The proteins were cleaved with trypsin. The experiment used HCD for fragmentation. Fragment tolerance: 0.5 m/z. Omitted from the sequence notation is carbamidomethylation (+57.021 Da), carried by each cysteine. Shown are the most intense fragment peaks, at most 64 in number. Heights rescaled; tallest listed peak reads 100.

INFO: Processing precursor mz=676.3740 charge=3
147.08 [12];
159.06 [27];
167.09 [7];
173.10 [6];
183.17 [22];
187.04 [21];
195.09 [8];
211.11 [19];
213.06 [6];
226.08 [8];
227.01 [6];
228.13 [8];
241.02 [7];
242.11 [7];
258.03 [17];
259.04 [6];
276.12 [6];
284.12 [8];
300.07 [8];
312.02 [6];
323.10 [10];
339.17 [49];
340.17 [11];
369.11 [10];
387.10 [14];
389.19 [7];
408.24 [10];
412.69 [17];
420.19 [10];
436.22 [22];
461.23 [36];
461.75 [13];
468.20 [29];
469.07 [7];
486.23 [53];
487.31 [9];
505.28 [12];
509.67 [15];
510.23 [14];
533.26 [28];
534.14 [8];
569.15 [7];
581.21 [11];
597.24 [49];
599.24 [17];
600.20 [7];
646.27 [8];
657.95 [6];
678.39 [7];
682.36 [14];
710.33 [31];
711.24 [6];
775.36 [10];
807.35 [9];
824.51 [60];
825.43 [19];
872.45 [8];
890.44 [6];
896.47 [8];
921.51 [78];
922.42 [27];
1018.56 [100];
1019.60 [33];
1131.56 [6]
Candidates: {"DAIPLQEELPPPQLPLEK": "99%"}
Calculated monoisotopic mass: 2026.0987 Da; Intensity explained: 57%; Bonds covered: 11 of 17; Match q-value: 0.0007; Specificity: one end was not made by the enzyme; Residues whose order the peaks leave open: D1-A2, I3-L5, Q6-E8, P12-Q13
Peak assignments:
147.08 [12] y1;
159.06 [27] a2;
167.09 [7] ?;
173.10 [6] ?;
183.17 [22] ?;
187.04 [21] b2;
195.09 [8] y3++;
211.11 [19] ?;
213.06 [6] ?;
226.08 [8] ?;
227.01 [6] ?;
228.13 [8] ?;
241.02 [7] ?;
242.11 [7] ?;
258.03 [17] y2-H2O;
259.04 [6] ?;
276.12 [6] y2;
284.12 [8] ?;
300.07 [8] ?;
312.02 [6] ?;
323.10 [10] ?;
339.17 [49] ?;
340.17 [11] ?;
369.11 [10] ?;
387.10 [14] ?;
389.19 [7] y3;
408.24 [10] ?;
412.69 [17] y7++;
420.19 [10] ?;
436.22 [22] ?;
461.23 [36] y8++;
461.75 [13] ?;
468.20 [29] y4-H2O;
469.07 [7] y4-H2O iso1;
486.23 [53] y4;
487.31 [9] y4 iso1;
505.28 [12] b9++;
509.67 [15] y9++;
510.23 [14] b5;
533.26 [28] ?;
534.14 [8] ?;
569.15 [7] ?;
581.21 [11] ?;
597.24 [49] ?;
599.24 [17] y5;
600.20 [7] y5 iso1;
646.27 [8] ?;
657.95 [6] ?;
678.39 [7] ?;
682.36 [14] ?;
710.33 [31] ?;
711.24 [6] ?;
775.36 [10] ?;
807.35 [9] ?;
824.51 [60] y7;
825.43 [19] y7 iso1;
872.45 [8] ?;
890.44 [6] ?;
896.47 [8] b8;
921.51 [78] y8;
922.42 [27] y8 iso1;
1018.56 [100] y9;
1019.60 [33] y9 iso1;
1131.56 [6] y10